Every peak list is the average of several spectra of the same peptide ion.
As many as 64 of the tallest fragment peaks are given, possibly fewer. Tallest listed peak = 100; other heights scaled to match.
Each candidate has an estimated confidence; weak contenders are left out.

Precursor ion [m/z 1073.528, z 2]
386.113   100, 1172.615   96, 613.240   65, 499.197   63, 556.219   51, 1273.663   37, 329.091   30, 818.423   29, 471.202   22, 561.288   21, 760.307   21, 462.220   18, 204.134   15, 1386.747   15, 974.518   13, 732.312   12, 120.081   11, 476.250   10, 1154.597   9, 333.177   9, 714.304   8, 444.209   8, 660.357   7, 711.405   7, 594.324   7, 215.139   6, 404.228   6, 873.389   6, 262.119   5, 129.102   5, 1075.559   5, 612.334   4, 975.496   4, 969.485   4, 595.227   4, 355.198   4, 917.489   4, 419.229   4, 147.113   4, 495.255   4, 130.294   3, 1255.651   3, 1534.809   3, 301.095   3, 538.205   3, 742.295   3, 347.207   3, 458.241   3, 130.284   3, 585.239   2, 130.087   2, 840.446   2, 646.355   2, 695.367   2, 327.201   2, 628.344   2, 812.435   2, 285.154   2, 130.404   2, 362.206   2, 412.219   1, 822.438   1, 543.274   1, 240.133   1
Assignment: C(pyrocam)GGAGLGGFLTPTGVGTVVEEGK (99%)
Modifications: cyclised carbamidomethylation on C1 | Monoisotopic mass: 2145.0412 Da | Share of listed intensity explained: 89% | Order not fixed by the main ion series: C1-A4, G16-T17
Explained peaks:
- 147.113: y1
- 204.134: y2
- 333.177: y3
- 462.220: y4
- 561.288: y5
- 660.357: y6
- 818.423: y8
- 917.489: y9
- 974.518: y10
- 1075.559: y11
- 1172.615: y12
- 1273.663: y13
- 1386.747: y14
- 329.091: b4
- 386.113: b5
- 499.197: b6
- 556.219: b7
- 613.240: b8
- 760.307: b9
- 873.389: b10
- 129.102: y1-18
- 130.087: y1-17
- 444.209: y4-18
- 543.274: y5-18
- 1154.597: y12-18
- 1255.651: y13-18
- 538.205: b7-18
- 595.227: b8-18
- 742.295: b9-18
- 301.095: a4
- 471.202: a6
- 585.239: a8
- 732.312: a9
- 215.139: int. LT
- 262.119: int. GGF
- 285.154: int. GLGG
- 355.198: int. PTGV
- 362.206: int. FLT
- 412.219: int. PTGVG
- 419.229: int. GFLT
- 120.081: imm F

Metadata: Taxon: Escherichia coli. The method of fragmentation was HCD.